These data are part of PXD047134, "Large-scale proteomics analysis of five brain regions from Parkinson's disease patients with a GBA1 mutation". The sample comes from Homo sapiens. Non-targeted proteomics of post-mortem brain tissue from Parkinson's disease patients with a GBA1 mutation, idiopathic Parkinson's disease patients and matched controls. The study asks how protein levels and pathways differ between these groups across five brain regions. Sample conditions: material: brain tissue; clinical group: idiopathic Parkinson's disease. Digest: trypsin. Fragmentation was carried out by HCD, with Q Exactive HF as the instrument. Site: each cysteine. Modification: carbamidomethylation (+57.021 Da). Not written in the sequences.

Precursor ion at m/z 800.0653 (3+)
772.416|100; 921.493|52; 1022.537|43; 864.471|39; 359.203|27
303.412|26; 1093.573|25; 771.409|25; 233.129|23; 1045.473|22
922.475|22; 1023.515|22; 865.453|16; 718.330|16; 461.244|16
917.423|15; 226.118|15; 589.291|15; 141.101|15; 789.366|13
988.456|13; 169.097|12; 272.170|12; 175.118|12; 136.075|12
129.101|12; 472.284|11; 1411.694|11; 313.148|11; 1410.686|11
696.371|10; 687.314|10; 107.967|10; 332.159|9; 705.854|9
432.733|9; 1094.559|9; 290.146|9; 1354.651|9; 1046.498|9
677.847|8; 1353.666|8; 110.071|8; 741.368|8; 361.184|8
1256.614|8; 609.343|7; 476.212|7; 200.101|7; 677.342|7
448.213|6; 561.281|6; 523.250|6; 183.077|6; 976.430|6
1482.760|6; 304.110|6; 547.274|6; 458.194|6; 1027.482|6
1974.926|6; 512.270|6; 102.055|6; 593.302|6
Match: PAGSYLEAQAGPYATGPASHISPR (high, 99%)
Theoretical neutral mass: 2397.1713 Da
Precursor error: +1.1 ppm
Share of listed intensity explained: 61%
From protein: Calcium/calmodulin-dependent protein kinase kinase 1 (CAMKK1, Q8N5S9)
Residues: 79-102
Observed mass: 2397.174 Da
Order taken from the database: P1-A2, P17-A18
Assigned peaks: {"175.118": "y1", "272.170": "y2", "359.203": "y3", "472.284": "y4", "609.343": "y5", "696.371": "y6", "864.471": "y8", "432.733": "y8++", "921.493": "y9", "461.244": "y9++", "1022.537": "y10", "1093.573": "y11", "1256.614": "y12", "1353.666": "y13", "677.342": "y13++", "1410.686": "y14", "705.854": "y14++", "741.368": "y15++", "169.097": "b2", "226.118": "b3", "313.148": "b4", "476.212": "b5", "589.291": "b6", "718.330": "b7", "789.366": "b8", "917.423": "b9", "988.456": "b10", "1045.473": "b11", "458.194": "b5-H2O", "1027.482": "b11-H2O", "141.101": "a2", "448.213": "a5", "200.101": "int AQ", "332.159": "int PYA", "593.302": "int PASHIS", "102.055": "Imm-E", "110.071": "Imm-H", "136.075": "Imm-Y", "677.847": "y13++ 13C", "1411.694": "y14 13C"}